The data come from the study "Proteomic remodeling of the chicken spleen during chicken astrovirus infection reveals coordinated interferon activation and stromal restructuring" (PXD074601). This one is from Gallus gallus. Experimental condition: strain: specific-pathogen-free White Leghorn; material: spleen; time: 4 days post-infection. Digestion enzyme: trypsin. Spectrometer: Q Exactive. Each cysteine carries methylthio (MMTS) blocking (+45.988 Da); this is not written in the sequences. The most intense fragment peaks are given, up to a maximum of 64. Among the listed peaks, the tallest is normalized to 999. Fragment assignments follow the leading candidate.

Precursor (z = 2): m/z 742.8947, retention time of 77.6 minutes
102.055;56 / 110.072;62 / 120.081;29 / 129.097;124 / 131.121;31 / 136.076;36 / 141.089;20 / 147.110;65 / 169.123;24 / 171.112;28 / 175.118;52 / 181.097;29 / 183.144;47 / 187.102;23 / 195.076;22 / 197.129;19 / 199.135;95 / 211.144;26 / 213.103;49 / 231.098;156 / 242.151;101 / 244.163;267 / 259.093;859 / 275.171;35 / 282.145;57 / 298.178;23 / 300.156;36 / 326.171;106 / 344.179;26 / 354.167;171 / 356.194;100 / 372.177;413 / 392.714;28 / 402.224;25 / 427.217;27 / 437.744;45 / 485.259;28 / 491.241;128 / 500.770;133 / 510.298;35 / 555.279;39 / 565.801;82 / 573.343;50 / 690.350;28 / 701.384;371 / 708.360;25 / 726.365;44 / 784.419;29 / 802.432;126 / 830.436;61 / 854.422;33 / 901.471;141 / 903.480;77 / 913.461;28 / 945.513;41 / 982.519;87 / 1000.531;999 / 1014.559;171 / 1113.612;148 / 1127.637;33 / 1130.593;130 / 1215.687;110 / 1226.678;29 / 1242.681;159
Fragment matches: y1 147.110 | y2 275.171 | y4 491.241 | y6 701.384 | y7 802.432 | y8 903.480 | y9 1000.531 | y9(2+) 500.770 | y10 1113.612 | b2 259.093 | b3 372.177 | b4 485.259 | y7-H2O(2+) 392.714 | y9-H2O 982.519 | b3-H2O 354.167 | a1 102.055 | a2 231.098 | a3 344.179 | int LP 211.144 | int PTT-H2O 282.145 | int PIS 298.178 | int PTT 300.156 | int PISE 427.217 | int PISEQ 555.279
Leading candidate: EEILPTTPISEQK
Posterior probability: 0.99
Intensity explained: 62%
Backbone bonds with an ion: 9 of 12
Protein's organism: Gallus gallus
Observed mass: 1483.775 Da
Probable second peptide in the scan: IQNILAEQPTVTR, charge 2, m/z 741.92; its peaks: y1 175.118 | b2 242.151 | b3 356.194 | y7 830.436 | y8 901.471 | y9 1014.559 | y10 1127.637